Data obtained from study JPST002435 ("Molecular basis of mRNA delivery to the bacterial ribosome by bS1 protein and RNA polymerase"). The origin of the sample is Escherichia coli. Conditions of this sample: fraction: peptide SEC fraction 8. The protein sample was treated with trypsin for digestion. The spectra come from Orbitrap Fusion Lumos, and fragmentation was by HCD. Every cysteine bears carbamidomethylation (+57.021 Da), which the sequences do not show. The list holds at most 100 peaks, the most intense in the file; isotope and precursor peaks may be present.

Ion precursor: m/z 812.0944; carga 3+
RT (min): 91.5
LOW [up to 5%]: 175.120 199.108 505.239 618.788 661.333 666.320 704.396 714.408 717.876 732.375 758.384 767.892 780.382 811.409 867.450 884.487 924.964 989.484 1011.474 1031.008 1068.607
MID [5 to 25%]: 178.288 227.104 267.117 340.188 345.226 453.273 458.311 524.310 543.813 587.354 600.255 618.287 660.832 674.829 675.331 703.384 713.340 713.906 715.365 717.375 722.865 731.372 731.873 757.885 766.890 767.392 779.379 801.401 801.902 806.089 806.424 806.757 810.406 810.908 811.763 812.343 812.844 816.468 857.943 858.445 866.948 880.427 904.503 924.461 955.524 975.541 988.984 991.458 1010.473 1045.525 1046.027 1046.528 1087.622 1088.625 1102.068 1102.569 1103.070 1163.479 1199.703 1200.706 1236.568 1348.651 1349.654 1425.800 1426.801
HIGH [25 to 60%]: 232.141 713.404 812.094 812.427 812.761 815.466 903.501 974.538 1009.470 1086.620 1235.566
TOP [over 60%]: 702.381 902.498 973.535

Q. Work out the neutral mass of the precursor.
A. The expression (m/z − 1.00728) × 3 evaluates to 2433.261 Da.

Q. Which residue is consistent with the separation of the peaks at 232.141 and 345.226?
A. The distance between the peaks is 113.085, which fits the residue mass of leucine or isoleucine (L/I), 113.084.

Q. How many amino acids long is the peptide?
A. It has 21 residues.

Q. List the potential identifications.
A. MYKENITEPEILASLDELIGR, probability 0.99

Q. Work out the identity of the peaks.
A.
y1 175.120
y2 232.141
y3 345.226
y4 458.311
y5 587.354
y6 702.381
y7 815.466
y8 902.498
y9 973.535
y10 1086.620
y10^2 543.813
y11 1199.703
y13 1425.800
y13^2 713.404
b6 779.379
b7 880.427
b8 1009.470
b8^2 505.239
b10 1235.566
b10^2 618.287
b11 1348.651
b11^2 674.829
b12^2 731.372
b13^2 766.890
b14^2 810.406
b15^2 866.948
b16^2 924.461
b17^2 988.984
b18^2 1045.525
b19^2 1102.068
y8-H2O 884.487
y9-H2O 955.524
y10-H2O 1068.607
b8-H2O 991.458
b11-NH3^2 666.320
b12-NH3^2 722.865
b13-H2O^2 757.885
b14-H2O^2 801.401
b15-H2O^2 857.943
a2 267.117
parent-H2O^3 806.089
parent^3 812.094
internal EP-CO 199.108
internal EP 227.104
internal PEI 340.188
internal PEIL 453.273
internal PEILA 524.310
b10^2 isotope 618.788
b11^2 isotope 675.331
y6 isotope 703.384
y13^2 isotope 713.906
y13^2 2nd isotope 714.408
b12^2 isotope 731.873
b12^2 2nd isotope 732.375
b13-H2O^2 isotope 758.384
b13^2 isotope 767.392
b13^2 2nd isotope 767.892
b6 isotope 780.382
b14-H2O^2 isotope 801.902
parent-H2O^3 isotope 806.424
parent-H2O^3 2nd isotope 806.757
b14^2 isotope 810.908
b14^2 2nd isotope 811.409
parent^3 isotope 812.427
parent^3 2nd isotope 812.761
y7 isotope 816.468
b15-H2O^2 isotope 858.445
b15^2 isotope 867.450
y8 isotope 903.501
y8 2nd isotope 904.503
b16^2 isotope 924.964
y9 isotope 974.538
y9 2nd isotope 975.541
b17^2 isotope 989.484
b8 isotope 1010.473
b8 2nd isotope 1011.474
b18^2 isotope 1046.027
b18^2 2nd isotope 1046.528
y10 isotope 1087.622
y10 2nd isotope 1088.625
b19^2 isotope 1102.569
b19^2 2nd isotope 1103.070
y11 isotope 1200.706
b10 isotope 1236.568
b11 isotope 1349.654
y13 isotope 1426.801

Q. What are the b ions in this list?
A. b6, b7, b8, b10, b11, b12, b13, b14, b15, b16, b17, b18 and b19.